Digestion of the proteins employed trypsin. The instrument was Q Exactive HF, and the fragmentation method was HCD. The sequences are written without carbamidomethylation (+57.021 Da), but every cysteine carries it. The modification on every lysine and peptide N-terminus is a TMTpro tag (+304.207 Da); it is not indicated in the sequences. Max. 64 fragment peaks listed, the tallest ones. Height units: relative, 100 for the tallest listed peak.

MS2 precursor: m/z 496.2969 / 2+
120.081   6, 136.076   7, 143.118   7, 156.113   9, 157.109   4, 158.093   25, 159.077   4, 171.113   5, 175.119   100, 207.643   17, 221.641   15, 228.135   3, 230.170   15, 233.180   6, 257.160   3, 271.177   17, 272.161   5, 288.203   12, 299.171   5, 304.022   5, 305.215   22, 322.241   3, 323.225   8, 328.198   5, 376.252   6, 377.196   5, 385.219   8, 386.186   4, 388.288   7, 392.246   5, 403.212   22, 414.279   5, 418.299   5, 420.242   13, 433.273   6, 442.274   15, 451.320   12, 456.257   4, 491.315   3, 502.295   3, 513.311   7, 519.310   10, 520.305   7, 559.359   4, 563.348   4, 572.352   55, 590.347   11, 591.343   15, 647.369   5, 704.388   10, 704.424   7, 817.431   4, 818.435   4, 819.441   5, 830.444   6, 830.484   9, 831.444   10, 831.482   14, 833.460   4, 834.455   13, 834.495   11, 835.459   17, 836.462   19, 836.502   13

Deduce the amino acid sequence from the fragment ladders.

Precursor m/z = 496.2969, charge = 2+, neutral mass = 990.579 Da.

y ladder, read from the C-terminal end, beginning with water plus a proton (19.018):
y1 175.119: +156.101 = R
y2 288.203: +113.084 = L/I
y(n) 572.352: +284.149 = possibly Q + R (order not shown)
From the final y ion to the full peptide (MH+): 419.23 = D with the terminal +304.21

Series: b; read from: N-terminus; start: a proton (1.007):
b1 420.242: +419.235 = D with the terminal +304.21
b2 519.310: +99.068 = V
b3 590.347: +71.037 = A
b4 647.369: +57.022 = G
b5 704.388: +57.019 = G
Step from the last b ion to MH+ less water: 269.19 = possibly L/I + R (order not shown)

Match: DVAGGLR, calculated mass 990.578 Da. The ladders do not distinguish L from I.

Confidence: secure, 99%
Fragment assignments: internal VA-CO 143.118, y1-H2O 157.109, y1-NH3 158.093, internal VA 171.113, y1 175.119, internal VAG 228.135, y2-NH3 271.177, y2 288.203, internal AGGL 299.171, tag ion 305.215, y3-NH3 328.198, y4-NH3 385.219, a1 392.246, b1 420.242, y5-NH3 456.257, a2 491.315, b2 519.310, y6 572.352, b3 590.347, b4 647.369, b5 704.388